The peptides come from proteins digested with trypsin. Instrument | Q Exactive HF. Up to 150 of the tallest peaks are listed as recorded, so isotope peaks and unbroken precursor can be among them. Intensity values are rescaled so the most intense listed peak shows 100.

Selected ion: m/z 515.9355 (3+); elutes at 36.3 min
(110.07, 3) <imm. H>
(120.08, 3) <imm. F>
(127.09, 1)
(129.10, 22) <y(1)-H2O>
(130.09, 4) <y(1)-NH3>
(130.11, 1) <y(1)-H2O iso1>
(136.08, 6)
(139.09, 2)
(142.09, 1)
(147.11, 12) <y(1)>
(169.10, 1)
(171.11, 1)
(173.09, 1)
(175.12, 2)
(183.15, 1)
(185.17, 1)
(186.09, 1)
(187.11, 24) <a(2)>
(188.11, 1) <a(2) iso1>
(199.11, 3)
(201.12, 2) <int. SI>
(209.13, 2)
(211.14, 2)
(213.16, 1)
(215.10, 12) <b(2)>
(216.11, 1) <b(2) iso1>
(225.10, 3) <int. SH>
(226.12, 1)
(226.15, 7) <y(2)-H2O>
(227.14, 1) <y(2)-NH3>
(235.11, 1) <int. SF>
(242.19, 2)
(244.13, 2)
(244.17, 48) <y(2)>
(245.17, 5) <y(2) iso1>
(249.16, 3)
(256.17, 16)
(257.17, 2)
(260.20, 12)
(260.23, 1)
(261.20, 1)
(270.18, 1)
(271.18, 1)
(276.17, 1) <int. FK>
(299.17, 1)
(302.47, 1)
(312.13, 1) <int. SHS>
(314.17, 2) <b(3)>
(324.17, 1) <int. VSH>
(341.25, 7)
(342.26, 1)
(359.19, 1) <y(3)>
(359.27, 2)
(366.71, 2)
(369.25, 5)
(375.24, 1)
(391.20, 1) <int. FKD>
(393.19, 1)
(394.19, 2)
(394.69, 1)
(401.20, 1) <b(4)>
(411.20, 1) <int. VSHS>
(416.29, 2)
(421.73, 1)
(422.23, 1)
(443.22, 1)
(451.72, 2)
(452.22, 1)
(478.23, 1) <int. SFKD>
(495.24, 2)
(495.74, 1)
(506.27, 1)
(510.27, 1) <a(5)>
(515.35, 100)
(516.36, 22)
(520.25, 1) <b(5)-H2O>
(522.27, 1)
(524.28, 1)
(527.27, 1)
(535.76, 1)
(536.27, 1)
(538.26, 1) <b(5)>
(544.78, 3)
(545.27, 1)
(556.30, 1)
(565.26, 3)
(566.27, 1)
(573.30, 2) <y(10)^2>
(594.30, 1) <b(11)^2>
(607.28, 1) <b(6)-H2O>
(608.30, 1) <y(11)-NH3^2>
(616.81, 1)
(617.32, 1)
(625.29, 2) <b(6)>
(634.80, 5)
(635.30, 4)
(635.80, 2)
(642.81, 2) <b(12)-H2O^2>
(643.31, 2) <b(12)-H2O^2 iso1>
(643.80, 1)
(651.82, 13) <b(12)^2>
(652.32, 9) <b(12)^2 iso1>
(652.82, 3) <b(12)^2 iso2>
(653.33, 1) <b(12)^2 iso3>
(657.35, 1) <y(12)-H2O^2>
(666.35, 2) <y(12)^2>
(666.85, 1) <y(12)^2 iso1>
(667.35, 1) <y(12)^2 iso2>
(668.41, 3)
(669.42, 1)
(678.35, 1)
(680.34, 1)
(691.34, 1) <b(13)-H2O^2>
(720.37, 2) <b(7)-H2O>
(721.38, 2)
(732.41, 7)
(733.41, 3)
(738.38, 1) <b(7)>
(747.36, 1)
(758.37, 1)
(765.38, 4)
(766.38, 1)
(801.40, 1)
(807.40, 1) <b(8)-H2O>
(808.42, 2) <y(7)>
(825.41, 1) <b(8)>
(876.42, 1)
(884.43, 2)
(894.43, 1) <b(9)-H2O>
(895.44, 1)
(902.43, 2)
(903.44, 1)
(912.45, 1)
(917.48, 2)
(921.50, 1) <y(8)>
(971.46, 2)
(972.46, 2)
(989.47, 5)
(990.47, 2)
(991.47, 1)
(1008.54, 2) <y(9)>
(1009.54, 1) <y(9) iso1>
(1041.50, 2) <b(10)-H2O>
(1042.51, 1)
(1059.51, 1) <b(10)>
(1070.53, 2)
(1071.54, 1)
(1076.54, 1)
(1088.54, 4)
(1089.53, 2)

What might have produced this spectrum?
1. DVVSHSISSFKDPK	confident, 99%
Probable co-eluting peptide: IGQPIM[+15.9949]SIR, 2+, precursor 515.79. Ions: b(2) 171.11, y(1) 175.12, b(3) 299.17, y(3) 375.24, y(4) 522.27, y(6) 732.41, y(8) 917.48